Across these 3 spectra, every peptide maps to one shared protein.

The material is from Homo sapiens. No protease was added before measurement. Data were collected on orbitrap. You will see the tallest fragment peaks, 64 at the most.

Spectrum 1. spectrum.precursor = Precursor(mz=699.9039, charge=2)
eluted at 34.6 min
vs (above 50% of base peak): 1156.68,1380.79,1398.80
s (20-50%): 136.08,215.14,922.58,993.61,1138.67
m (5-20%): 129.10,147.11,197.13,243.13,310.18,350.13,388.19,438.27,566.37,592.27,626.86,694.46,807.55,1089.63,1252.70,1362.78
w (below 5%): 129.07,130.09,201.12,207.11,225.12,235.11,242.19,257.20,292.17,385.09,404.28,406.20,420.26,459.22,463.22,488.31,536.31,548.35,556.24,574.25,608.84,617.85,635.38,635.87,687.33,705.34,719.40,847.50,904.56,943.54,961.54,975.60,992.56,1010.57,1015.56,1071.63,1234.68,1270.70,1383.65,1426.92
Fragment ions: y1-H2O at 129.10, y1-NH3 at 130.09, imm. Y at 136.08, y1 at 147.11, int YA-CO at 207.11, a2 at 215.14, b2-H2O at 225.12, int YA at 235.11, int LK at 242.19, b2 at 243.13, int KK at 257.20, y2-H2O at 292.17, y2 at 310.18, int YAD at 350.13, b3-H2O at 388.19, y6²⁺ at 404.28, b3 at 406.20, y3-H2O at 420.26, y3 at 438.27, b4-H2O at 459.22, int IYAD at 463.22, y8-H2O²⁺ at 488.31, b9-H2O²⁺ at 536.31, y4-H2O at 548.35, y4 at 566.37, b5-H2O at 574.25, b5 at 592.27, b10-H2O²⁺ at 617.85, y10²⁺ at 635.38, b6-H2O at 687.33, y5 at 694.46, y6 at 807.55, y7-H2O at 904.56, y7 at 922.58, b8-H2O at 943.54, b8 at 961.54, y8-H2O at 975.60, y8 at 993.61, b9-H2O at 1071.63, b9 at 1089.63, y9-H2O at 1138.67, y9 at 1156.68, b10-H2O at 1234.68, b10 at 1252.70, precursor at 1398.80
First choice: EIYADLKKKYK
How sure: very high

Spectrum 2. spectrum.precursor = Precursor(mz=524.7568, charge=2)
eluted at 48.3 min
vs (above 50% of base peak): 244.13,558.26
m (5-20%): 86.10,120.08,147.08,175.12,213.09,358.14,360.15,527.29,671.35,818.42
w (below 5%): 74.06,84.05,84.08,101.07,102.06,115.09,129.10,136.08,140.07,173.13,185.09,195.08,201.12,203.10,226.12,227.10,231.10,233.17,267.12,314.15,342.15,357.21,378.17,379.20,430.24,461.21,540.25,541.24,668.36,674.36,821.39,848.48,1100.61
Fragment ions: imm. T at 74.06, imm. E-H2O at 84.05, imm. L/I at 86.10, a1 at 102.06, imm. F at 120.08, y1 at 175.12, a2 at 203.10, b2-H2O at 213.09, b2 at 231.10, b3-H2O at 360.15, b3 at 378.17, y4 at 461.21, y5-H2O at 540.25, y5-NH3 at 541.24, y5 at 558.26, y6 at 671.35, y7 at 818.42
First choice: ETFLPNGDR
How sure: very high

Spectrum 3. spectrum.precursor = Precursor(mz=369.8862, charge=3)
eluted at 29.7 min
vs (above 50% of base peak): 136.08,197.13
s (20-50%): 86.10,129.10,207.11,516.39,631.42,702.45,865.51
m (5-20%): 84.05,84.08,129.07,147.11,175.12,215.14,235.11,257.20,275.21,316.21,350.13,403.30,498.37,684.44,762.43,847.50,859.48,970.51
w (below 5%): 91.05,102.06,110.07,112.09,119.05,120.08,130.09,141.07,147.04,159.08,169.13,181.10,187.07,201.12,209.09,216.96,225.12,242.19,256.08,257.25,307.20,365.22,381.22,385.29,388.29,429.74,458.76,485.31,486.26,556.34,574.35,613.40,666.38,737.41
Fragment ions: imm. E-H2O at 84.05, imm. K-NH3 at 84.08, imm. L/I at 86.10, a1 at 102.06, y1-H2O at 129.10, y1-NH3 at 130.09, imm. Y at 136.08, y1 at 147.11, int AD-CO at 159.08, int AD at 187.07, int YA-CO at 207.11, a2 at 215.14, b2-H2O at 225.12, int YA at 235.11, int LK at 242.19, y2-H2O at 257.20, y2 at 275.21, y5-H2O²⁺ at 307.20, y5²⁺ at 316.21, int YAD at 350.13, y3-H2O at 385.29, y3 at 403.30, int DLKK at 485.31, y4-H2O at 498.37, y4 at 516.39, y5-H2O at 613.40, y5 at 631.42, y6-H2O at 684.44, y6 at 702.45, y7-H2O at 847.50, y7 at 865.51
First choice: EIYADLKKK
How sure: very high

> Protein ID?
Protein strawberry notch homolog 1 (SBNO1, A3KN83).

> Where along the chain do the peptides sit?
ETFLPNGDR (306-314), EIYADLKKK (1245-1253), EIYADLKKKYK (1245-1255).

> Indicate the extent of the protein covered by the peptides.
The peptides cover 20 of the 1393 residues, i.e. 1%.